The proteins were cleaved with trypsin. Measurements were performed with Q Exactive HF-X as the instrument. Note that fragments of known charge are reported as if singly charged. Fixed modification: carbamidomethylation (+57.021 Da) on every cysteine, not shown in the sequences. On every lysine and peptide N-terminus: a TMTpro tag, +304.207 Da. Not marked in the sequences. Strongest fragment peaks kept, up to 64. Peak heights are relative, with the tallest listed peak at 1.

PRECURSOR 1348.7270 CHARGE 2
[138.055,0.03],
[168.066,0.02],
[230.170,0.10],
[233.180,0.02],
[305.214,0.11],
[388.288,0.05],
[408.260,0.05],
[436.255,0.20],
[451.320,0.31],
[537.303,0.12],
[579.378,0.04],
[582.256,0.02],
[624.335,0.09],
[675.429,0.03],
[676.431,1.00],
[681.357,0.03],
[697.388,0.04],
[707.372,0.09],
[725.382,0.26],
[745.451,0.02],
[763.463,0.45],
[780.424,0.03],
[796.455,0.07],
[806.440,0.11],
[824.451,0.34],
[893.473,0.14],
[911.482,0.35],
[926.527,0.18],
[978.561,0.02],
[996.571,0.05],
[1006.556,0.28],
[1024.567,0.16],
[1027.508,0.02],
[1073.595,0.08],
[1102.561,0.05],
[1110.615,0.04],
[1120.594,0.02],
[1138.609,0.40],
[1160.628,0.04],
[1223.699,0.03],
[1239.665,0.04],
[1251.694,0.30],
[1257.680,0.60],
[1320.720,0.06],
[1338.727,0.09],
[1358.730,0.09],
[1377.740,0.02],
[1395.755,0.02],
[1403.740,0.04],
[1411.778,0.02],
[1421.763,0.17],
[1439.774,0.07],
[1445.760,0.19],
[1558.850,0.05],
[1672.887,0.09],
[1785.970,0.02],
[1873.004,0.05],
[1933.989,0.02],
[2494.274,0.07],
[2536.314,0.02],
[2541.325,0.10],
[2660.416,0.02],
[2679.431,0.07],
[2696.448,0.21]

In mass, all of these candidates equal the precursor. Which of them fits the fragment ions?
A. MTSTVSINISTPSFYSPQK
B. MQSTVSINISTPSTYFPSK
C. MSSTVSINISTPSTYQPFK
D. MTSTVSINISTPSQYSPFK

Candidate A, MTSTVSINISTPSFYSPQK. Ion matches (b and y): 26 for A, 2 for B, 2 for C and 22 for D.

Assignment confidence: near certain
Peak identities: intact tag at 305.214 | a1 at 408.260 | b1 at 436.255 | y1 at 451.320 | b2 at 537.303 | y2 at 579.378 | int PSFYS at 582.256 | b3 at 624.335 | y3 at 676.431 | a4 at 697.388 | b4-H2O at 707.372 | b4 at 725.382 | y4-H2O at 745.451 | y4 at 763.463 | a5 at 796.455 | b5-H2O at 806.440 | b5 at 824.451 | b6 at 911.482 | y5 at 926.527 | a7 at 996.571 | b7-H2O at 1006.556 | b7 at 1024.567 | y6 at 1073.595 | a8 at 1110.615 | b8-H2O at 1120.594 | b8 at 1138.609 | y7 at 1160.628 | a9 at 1223.699 | y8-H2O at 1239.665 | b9 at 1251.694 | y8 at 1257.680 | b10-H2O at 1320.720 | b10 at 1338.727 | y9 at 1358.730 | a11 at 1411.778 | b11-H2O at 1421.763 | b11 at 1439.774 | y10 at 1445.760 | y11 at 1558.850 | y12 at 1672.887 | y13 at 1785.970 | y14 at 1873.004 | b15 at 1933.989 | parent at 2696.448